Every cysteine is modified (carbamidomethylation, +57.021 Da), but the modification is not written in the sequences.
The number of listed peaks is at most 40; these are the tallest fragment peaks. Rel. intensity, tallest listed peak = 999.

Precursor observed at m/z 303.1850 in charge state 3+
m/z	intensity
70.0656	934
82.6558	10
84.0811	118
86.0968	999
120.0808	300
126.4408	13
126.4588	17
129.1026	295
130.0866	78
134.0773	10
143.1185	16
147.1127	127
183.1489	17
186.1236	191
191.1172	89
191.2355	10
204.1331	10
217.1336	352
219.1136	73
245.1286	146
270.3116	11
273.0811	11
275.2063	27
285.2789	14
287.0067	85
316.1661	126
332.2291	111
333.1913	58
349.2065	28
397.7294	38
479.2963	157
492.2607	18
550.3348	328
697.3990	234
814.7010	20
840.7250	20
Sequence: LPFAFGKK
Reliability: 99%
Chemical formula: C46H70N10O9; Calculated mass: 906.5327 Da; Precursor mass error: +0.5 ppm; Explained intensity: 95%; Bond coverage: 7 of 7; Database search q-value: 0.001; Cleavage: one end was not made by the enzyme; Residues the ladder does not order: none
Fragment matches: imm P 70.0656, imm K-NH3 84.0811, imm L/I 86.0968, imm F 120.0808, y1-H2O 129.1026, y1-NH3 130.0866, y1 147.1127, a2 183.1489, GK internal 186.1236, FA-CO internal 191.1172, PF-CO internal 217.1336, FA internal 219.1136, PF internal 245.1286, y2 275.2063, PFA internal 316.1661, y3 332.2291, FGK internal 333.1913, y6++ 349.2065, y7++ 397.7294, y4 479.2963, y5 550.3348, y6 697.3990

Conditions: Organism of origin: Sordaria macrospora. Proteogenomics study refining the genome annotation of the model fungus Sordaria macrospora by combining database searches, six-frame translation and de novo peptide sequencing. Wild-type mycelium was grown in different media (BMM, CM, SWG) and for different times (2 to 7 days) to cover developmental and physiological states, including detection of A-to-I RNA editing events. Proteins were subjected to digestion with trypsin.